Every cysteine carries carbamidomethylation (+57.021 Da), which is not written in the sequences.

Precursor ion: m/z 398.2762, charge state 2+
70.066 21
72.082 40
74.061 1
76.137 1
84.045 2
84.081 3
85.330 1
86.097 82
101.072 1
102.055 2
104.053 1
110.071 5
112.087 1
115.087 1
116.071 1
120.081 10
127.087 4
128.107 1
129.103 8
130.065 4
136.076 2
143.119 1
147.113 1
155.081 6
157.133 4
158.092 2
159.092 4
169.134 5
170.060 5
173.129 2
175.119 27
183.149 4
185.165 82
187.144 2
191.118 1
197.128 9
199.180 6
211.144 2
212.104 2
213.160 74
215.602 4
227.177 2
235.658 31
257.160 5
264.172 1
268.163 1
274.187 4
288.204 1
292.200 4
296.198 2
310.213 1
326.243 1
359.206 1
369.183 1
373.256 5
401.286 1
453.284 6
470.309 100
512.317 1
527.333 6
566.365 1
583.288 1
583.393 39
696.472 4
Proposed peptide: VLLPVVR
Probability: 99%
Other candidates: nothing close
Modified residues: none; Calculated mass: 794.5378 Da; Precursor mass error: +0.0 ppm; Bond coverage: 6 of 6; Source protein: 5-formyltetrahydrofolate cyclo-ligase (FRAAL6398, Q0RC09); Position in protein: 134-140; Species: Frankia alni
Marked peaks: y1 +R (175.12) | y2 +V (274.19) | y3 +V (373.26) | y4 +P (470.31) | y4^2+ (235.66) | y5 +L (583.39) | y5^2+ (292.20) | y6 +L (696.47) | b2 +VL (213.16) | b3 +L (326.24) | y1-NH3 (158.09) | y2-NH3 (257.16) | y4-NH3 (453.28) | y5-NH3 (566.37) | a2 (185.17) | internal-PV-CO (169.13) | internal-LP-CO (183.15) | internal-PV (197.13) | internal-LL-CO (199.18) | internal-LP (211.14) | internal-LL (227.18) | internal-PVV (296.20) | internal-LPV (310.21) | imm P (70.07) | imm V (72.08) | imm L/I (86.10) | imm R-NH3 (112.09)

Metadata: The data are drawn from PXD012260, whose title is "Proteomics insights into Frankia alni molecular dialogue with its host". This sample is of Frankia alni ACN14a origin. Enzyme used for proteolysis: trypsin. The measurements were made on Q Exactive.